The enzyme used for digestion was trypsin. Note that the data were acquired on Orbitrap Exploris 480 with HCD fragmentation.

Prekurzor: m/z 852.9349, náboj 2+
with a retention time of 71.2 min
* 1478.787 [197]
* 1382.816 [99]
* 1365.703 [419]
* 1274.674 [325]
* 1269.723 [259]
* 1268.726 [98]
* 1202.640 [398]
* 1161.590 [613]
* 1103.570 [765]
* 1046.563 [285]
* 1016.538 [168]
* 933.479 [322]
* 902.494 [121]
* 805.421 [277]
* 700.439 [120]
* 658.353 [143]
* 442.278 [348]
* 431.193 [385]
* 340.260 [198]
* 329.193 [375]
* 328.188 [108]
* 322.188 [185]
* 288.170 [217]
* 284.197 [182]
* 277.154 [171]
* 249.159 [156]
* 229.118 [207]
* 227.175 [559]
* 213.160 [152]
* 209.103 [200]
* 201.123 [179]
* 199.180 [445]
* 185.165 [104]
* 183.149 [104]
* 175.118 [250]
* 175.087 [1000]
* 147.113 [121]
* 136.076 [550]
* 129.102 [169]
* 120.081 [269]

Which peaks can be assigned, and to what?
175.118  y_1
329.193  y_3
442.278  y_4
658.353  y_6
805.421  y_7
933.479  y_8
1046.563  y_9
1161.590  y_10
1274.674  y_11
229.118  b_2
431.193  b_3
201.123  a_2
120.081  Imm-F

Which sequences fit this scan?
{"VEW(ox)IDLQFTDLPGR": "90%"}

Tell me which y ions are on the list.
y1, y3, y4, y6, y7, y8, y9, y10 and y11.

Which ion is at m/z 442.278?
You are looking at y_4 at m/z 442.278, which corresponds to the last 4 residues (LPGR), charge 1+.

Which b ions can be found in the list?
b2 and b3.

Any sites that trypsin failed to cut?
Missed sites: 0.